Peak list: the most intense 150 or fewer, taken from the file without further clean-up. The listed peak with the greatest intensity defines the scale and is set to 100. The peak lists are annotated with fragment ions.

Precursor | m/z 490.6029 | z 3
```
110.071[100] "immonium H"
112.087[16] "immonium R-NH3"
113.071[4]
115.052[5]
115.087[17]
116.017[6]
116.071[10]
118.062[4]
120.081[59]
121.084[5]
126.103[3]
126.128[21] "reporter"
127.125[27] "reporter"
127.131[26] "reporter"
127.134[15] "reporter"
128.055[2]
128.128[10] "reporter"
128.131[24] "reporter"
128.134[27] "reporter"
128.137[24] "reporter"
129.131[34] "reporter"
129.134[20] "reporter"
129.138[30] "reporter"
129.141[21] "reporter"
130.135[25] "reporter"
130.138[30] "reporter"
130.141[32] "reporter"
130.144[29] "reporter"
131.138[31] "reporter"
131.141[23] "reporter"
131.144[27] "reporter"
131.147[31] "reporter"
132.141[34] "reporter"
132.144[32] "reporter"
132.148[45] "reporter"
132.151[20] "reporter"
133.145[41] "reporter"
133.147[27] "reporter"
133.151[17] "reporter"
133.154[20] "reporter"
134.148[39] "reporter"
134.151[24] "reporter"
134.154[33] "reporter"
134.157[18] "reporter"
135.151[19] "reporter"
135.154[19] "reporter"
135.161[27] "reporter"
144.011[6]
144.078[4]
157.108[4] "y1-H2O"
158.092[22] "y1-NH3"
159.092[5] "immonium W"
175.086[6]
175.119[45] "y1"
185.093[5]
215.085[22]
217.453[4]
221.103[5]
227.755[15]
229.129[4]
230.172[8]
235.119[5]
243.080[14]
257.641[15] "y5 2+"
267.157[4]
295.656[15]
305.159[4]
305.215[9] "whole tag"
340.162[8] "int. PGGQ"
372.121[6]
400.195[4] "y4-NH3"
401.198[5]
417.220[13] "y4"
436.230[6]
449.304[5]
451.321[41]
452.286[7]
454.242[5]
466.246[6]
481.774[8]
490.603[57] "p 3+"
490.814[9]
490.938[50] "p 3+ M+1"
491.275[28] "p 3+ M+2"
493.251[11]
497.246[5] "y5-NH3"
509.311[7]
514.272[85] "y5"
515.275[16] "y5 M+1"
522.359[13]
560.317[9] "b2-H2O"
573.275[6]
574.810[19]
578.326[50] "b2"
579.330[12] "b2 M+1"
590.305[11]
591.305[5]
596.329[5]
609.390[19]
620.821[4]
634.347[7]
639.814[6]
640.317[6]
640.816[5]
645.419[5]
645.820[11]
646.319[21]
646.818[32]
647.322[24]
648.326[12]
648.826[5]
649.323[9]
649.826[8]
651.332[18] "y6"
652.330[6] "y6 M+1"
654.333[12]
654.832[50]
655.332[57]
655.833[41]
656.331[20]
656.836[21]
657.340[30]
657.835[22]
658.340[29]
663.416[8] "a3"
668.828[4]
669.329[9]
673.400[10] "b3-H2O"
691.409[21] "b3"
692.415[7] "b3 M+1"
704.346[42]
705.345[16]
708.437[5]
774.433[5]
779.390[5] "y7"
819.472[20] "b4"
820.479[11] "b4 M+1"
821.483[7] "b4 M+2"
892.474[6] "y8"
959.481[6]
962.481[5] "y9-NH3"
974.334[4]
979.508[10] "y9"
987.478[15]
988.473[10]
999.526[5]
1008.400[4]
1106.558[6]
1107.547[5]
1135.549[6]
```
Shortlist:
- (+304.21)-WSIQHPGGQR	very high, 99%
Calculated mass: 1468.7860 Da; Error: +0.6 ppm; Matched intensity: 62%; Cleavages seen: 7 of 9; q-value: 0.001; Source protein: Acyl-CoA 6-desaturase (FADS2, O95864); Species: Homo sapiens; Precursor neutral mass: 1468.787 Da; Order not fixed by the main ion series: G7-Q9

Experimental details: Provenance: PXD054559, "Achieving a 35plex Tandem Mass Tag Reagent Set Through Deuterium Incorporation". The sample was prepared from Homo sapiens. Conditions of this sample: material: cells. The proteins underwent trypsin digestion. Fragmentation technique: HCD.